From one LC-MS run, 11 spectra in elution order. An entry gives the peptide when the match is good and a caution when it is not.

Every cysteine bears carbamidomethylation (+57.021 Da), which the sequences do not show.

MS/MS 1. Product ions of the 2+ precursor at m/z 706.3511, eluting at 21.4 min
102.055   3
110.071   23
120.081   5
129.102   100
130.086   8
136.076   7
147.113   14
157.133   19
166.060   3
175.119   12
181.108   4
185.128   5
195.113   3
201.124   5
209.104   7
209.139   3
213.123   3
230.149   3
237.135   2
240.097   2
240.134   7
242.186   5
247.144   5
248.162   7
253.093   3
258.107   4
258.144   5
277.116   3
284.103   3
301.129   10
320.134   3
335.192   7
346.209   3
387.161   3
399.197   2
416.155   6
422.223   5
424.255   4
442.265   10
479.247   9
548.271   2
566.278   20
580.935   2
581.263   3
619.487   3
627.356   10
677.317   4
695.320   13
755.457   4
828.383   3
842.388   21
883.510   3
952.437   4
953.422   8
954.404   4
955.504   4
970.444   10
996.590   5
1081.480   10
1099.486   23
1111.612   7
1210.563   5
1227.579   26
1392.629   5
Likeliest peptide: ALKEQFESGSSTK, probability 90%
Assignments: y1-H2O at 129.102; y11 at 1227.579; y10 at 1099.486; y8 at 842.388; y6 at 566.278; a2 at 157.133; y1 at 147.113; y7 at 695.320; y10-H2O at 1081.480; y9 at 970.444; b4 at 442.265; y5 at 479.247; y9-NH3 at 953.422; y1-NH3 at 130.086; internal-KE-H2O at 240.134; y3 at 335.192; y2 at 248.162; imm F at 120.081; internal-KE at 258.144; b2 at 185.128; internal-LK at 242.186; y11-NH3 at 1210.563; y4 at 422.223; b4-H2O at 424.255; internal-EQ at 258.107; y9-H2O at 952.437; imm E at 102.055; y2-H2O at 230.149; internal-FE at 277.116; internal-EQ-H2O at 240.097; y6-H2O at 548.271
Probably mixed in: YHDLQKPLNQR (2+), giving y1 at 175.119; b2 at 301.129; b3 at 416.155; y5 at 627.356; y7 at 883.510; y8 at 996.590

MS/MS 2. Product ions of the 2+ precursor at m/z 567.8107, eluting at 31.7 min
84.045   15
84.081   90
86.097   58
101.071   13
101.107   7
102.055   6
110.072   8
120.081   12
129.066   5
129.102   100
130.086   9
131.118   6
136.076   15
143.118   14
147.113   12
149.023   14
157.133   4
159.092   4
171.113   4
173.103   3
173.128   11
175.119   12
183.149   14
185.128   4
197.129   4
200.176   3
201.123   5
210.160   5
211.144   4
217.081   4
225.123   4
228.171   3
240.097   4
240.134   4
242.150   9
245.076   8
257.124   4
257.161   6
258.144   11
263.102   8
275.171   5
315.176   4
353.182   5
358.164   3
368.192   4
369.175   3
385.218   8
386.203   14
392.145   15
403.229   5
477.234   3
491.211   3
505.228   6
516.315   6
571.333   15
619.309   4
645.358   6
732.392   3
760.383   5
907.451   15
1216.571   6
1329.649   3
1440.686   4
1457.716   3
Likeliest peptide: KVFDEIQQK, probability 99%
Assignments: y1-H2O at 129.102; imm K-NH3 at 84.081; imm L/I at 86.097; imm E-H2O at 84.045; internal-FDE at 392.145; y7 at 907.451; y3-NH3 at 386.203; imm Q at 101.071; imm F at 120.081; y1 at 147.113; y2-NH3 at 258.144; y1-NH3 at 130.086; y3-H2O at 385.218; a1 at 101.107; y5 at 645.358; y2-H2O at 257.161; y4 at 516.315; imm E at 102.055; internal-FDEI at 505.228; y2 at 275.171; y6 at 760.383; y3 at 403.229; b2-H2O at 210.160; b2-NH3 at 211.144; b5 at 619.309; a2 at 200.176; b6 at 732.392; b2 at 228.171; internal-VFDE at 491.211

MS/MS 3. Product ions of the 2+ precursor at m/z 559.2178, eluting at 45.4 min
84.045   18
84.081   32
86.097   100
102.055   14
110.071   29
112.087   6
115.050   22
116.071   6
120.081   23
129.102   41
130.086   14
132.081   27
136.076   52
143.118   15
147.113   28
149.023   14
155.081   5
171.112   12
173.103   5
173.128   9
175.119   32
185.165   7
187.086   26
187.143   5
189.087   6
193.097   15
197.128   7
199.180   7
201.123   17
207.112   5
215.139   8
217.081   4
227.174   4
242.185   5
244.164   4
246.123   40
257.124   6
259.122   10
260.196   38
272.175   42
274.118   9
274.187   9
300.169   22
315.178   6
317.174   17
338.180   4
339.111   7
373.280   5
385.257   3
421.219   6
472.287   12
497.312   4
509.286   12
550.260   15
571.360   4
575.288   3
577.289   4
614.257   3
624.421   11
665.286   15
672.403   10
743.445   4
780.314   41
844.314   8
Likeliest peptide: SWDDEM(+15.99)YR, probability 90%
From protein: Major egg antigen (A0A5K4F2D7); Species: Schistosoma mansoni
Assignments: imm Y at 136.076; y6-CH4SO at 780.314; a2 at 246.123; y1 at 175.119; imm E-H2O at 84.045; y4-CH4SO at 550.260; y5-CH4SO at 665.286; imm E at 102.055; b2 at 274.118; y6 at 844.314; imm R-NH3 at 112.087; y3-CH4SO at 421.219; y2 at 338.180; y4 at 614.257

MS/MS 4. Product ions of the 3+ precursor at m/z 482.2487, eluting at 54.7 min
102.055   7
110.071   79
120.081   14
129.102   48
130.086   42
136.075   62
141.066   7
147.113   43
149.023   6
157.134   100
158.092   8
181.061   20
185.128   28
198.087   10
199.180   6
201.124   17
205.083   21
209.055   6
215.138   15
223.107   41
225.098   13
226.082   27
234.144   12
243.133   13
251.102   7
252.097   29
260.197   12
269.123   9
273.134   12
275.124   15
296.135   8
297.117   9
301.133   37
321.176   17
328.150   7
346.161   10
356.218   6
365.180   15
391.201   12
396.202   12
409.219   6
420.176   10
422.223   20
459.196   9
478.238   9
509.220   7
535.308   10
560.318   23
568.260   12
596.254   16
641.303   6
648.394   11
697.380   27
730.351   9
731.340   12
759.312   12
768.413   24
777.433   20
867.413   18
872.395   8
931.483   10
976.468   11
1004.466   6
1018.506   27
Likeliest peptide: QNALSYAHHYLK, probability 99%
From protein: Putative gelsolin (A0A3Q0KUI2); Species: Schistosoma mansoni
Assignments: imm H at 110.071; imm Y at 136.075; y1-H2O at 129.102; y1 at 147.113; y1-NH3 at 130.086; b2-NH3 at 226.082; y5 at 697.380; y8 at 1018.506; y6 at 768.413; y4 at 560.318; b8-H2O at 867.413; b2-H2O at 225.098; y2 at 260.197; b7-NH3 at 731.340; y7 at 931.483; internal-AHH at 346.161; b7-H2O at 730.351; internal-SYAH at 459.196; b3-NH3 at 297.117; b3-H2O at 296.135; b11-NH3^2 at 641.303; b4-H2O at 409.219; b9-H2O at 1004.466

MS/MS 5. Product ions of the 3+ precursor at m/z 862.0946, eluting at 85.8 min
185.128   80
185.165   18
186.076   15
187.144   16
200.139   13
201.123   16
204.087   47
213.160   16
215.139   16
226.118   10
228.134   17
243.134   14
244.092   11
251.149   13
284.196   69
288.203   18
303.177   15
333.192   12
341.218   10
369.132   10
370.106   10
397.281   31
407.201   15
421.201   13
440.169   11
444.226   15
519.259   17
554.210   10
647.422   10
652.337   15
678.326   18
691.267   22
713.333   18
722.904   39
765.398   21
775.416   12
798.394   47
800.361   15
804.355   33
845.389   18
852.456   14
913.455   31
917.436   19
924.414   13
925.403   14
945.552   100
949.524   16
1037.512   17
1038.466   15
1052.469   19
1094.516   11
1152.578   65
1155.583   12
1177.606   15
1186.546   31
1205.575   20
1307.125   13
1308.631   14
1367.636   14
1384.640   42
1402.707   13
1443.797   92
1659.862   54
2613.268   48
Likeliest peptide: AIVILHACAHNPTGTDLSHDQWK, probability 99%
From protein: Aspartate aminotransferase (G4VC15); Species: Schistosoma mansoni
Assignments: b2 at 185.128; b3 at 284.196; y12 at 1384.640; y7 at 913.455; b4 at 397.281; y10 at 1186.546; y5 at 713.333; y15-NH3^2 at 845.389; b9 at 949.524; y6 at 800.361; y3-NH3 at 444.226; y16-NH3^2 at 925.403; y12-NH3 at 1367.636; y2 at 333.192; internal-HACA at 440.169; y19^2 at 1094.516; internal-HAC at 369.132; b6 at 647.422

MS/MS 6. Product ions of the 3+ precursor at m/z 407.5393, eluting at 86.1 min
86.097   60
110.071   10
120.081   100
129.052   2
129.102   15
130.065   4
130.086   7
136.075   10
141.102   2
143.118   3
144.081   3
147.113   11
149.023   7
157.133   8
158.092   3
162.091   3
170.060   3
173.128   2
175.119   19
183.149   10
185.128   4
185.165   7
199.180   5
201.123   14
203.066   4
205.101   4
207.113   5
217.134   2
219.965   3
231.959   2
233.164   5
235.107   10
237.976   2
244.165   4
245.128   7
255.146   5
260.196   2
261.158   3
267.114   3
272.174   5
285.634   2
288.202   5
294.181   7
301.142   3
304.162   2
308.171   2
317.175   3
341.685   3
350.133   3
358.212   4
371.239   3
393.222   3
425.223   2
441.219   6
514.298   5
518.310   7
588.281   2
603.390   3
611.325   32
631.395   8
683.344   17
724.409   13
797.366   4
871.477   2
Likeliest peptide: FSDFLGLHER, probability 99%
Assignments: imm F at 120.081; imm L/I at 86.097; y5 at 611.325; y1 at 175.119; y6 at 724.409; imm H at 110.071; b2 at 235.107; y3 at 441.219; internal-FL-CO at 233.164; a2 at 207.113; internal-SD at 203.066; internal-FL at 261.158; b3 at 350.133; y1-NH3 at 158.092; y7 at 871.477; internal-GLH at 308.171; y2 at 304.162

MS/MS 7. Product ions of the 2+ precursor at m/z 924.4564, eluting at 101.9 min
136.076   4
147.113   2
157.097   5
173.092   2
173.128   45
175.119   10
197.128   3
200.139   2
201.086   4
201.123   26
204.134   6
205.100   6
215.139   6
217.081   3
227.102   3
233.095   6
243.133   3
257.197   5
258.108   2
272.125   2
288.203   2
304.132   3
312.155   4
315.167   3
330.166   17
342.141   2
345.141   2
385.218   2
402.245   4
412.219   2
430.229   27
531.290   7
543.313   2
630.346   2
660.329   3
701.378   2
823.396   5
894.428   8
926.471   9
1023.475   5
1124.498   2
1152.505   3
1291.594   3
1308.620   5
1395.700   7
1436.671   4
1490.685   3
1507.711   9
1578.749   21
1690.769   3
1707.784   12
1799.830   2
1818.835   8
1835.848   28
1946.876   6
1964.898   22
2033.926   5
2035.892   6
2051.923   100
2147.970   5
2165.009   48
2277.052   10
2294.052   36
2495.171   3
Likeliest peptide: TMAEASTEVNLASIPEGK, probability 90%
From protein: Cytochrome b-c1 complex subunit Rieske, mitochondrial (G4VNI0); Species: Schistosoma mansoni
Assignments: y4 at 430.229; b2 at 233.095; a2 at 205.100; y2 at 204.134; y3-H2O at 315.167; b3 at 304.132; y6 at 630.346; y1 at 147.113; y7 at 701.378; y4-H2O at 412.219; y5 at 543.313

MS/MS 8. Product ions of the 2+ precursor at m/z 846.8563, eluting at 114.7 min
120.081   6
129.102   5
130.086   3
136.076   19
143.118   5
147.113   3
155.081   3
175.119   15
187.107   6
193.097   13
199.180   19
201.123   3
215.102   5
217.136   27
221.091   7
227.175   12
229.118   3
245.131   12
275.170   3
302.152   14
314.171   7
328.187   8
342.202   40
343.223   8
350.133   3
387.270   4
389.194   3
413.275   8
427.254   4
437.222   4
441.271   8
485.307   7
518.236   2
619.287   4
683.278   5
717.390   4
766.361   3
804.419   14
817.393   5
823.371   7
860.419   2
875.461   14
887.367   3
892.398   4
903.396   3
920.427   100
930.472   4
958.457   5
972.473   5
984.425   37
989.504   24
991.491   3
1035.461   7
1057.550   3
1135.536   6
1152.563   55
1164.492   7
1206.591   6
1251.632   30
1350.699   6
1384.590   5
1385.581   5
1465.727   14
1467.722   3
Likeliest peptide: MLGYEDPGFTEM(+15.99)MR, probability 50% / MLGYEDPGFTEMM(+15.99)R, probability 35%
Localization is not certain.
From protein: Citrate synthase (A0A3Q0KVH9); Species: Schistosoma mansoni
Assignments, assuming the first: y8-CH4SO at 920.427; y8 at 984.425; a2 at 217.136; imm Y at 136.076; y1 at 175.119; b3 at 302.152; b2 at 245.131; y10-CH4SO at 1164.492; y7-CH4SO at 823.371; imm F at 120.081; y5 at 683.278; y5-CH4SO at 619.287; internal-GYE at 350.133; y3-CH4SO at 389.194; y7 at 887.367; y4-CH4SO at 518.236
Probably mixed in: IIDVVYNASSNELVR (2+), giving b2 at 227.175; b3 at 342.202; y3 at 387.270; b4 at 441.271; y6 at 717.390; y7 at 804.419; y10 at 1152.563; y11 at 1251.632; y12 at 1350.699; y13 at 1465.727

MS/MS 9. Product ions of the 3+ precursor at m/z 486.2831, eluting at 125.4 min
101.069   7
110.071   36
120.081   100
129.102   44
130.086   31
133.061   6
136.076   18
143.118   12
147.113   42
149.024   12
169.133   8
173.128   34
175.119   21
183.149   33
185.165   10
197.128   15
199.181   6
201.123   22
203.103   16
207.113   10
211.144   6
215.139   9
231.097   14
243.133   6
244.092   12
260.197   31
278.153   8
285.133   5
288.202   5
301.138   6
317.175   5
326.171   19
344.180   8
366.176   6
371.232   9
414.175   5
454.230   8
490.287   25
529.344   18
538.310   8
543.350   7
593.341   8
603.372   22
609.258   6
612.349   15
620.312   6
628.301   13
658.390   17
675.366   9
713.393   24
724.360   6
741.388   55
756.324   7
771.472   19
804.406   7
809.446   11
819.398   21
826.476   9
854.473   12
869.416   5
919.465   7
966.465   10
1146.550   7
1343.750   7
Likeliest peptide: IDRLNELITELK, probability 99%
Assignments: b6 at 741.388; y1-H2O at 129.102; y1 at 147.113; y1-NH3 at 130.086; y2 at 260.197; y4 at 490.287; a6 at 713.393; a2 at 201.123; y5 at 603.372; internal-ITE-H2O at 326.171; b5 at 612.349; b7 at 854.473; y3-H2O at 371.232; a7 at 826.476; internal-ITE at 344.180; y11 at 1343.750; b6-NH3 at 724.360

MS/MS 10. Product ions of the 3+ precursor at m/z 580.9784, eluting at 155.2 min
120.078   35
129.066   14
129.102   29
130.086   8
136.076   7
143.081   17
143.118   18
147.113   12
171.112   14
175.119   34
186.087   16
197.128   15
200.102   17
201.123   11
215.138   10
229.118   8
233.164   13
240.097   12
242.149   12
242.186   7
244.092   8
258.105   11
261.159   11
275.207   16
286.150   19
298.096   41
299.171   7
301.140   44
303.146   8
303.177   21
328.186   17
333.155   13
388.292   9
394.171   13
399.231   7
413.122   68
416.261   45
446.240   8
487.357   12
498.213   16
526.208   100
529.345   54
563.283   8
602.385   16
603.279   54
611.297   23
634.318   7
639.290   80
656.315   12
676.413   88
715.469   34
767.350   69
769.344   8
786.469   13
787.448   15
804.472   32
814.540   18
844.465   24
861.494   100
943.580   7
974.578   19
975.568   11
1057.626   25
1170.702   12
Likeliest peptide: CHDLLQIGQFLIQR, probability 99%
Assignments: y7 at 861.494; b4 at 526.208; y5 at 676.413; b5 at 639.290; b6 at 767.350; b3 at 413.122; y4 at 529.345; y3 at 416.261; b2 at 298.096; y1 at 175.119; y6 at 804.472; y7-NH3 at 844.465; a5 at 611.297; y2 at 303.177; y8 at 974.578; y2-NH3 at 286.150; internal-IG-CO at 143.118; internal-GQ at 186.087; a4 at 498.213; y6-NH3 at 787.448; internal-IG at 171.112; internal-FL-CO at 233.164; internal-GQF at 333.155; internal-LQ at 242.149; internal-FL at 261.159; internal-DL-CO at 201.123; internal-DL at 229.118; internal-IGQF at 446.240; y3-NH3 at 399.231; internal-QIG at 299.171
Probably mixed in: AAGLEQLNEVLDVIKK (3+), giving b2 at 143.081; y1 at 147.113; b3 at 200.102; y2 at 275.207; y3 at 388.292; y4 at 487.357; y5 at 602.385; y6 at 715.469; y7 at 814.540; y8 at 943.580; y9 at 1057.626; y10 at 1170.702

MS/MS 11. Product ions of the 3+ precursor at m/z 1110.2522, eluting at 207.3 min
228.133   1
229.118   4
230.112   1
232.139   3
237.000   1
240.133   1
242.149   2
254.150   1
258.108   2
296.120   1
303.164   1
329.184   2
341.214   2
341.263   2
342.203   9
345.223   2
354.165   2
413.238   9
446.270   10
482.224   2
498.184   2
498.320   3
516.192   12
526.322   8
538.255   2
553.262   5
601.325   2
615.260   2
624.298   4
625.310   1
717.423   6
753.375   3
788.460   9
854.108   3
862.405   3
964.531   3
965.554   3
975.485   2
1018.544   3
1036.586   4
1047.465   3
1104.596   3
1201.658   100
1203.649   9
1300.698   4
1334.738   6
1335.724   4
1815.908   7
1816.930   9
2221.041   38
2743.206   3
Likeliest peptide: DILALLSM(+15.99)GVGLGSGLPSESDVPSTQATAVTIGR, probability 90%
From protein: RPN13_C domain-containing protein (A0A5K4FC42); Species: Schistosoma mansoni
Assignments: y12 at 1201.658; internal-PSESD at 516.192; y4 at 446.270; y8 at 788.460; b4 at 413.238; b3 at 342.203; b5 at 526.322; y18 at 1815.908; y7 at 717.423; b2 at 229.118; y11 at 1104.596; y2 at 232.139; y12^2 at 601.325; internal-PSESDV at 615.260; y3 at 345.223; internal-GLG at 228.133; internal-TQ at 230.112

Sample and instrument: organism=Schistosoma mansoni. Recorded for this sample: material: male posterior third (back end); time: adult, 45 days after mouse infection; sex: male. The digesting enzyme was trypsin.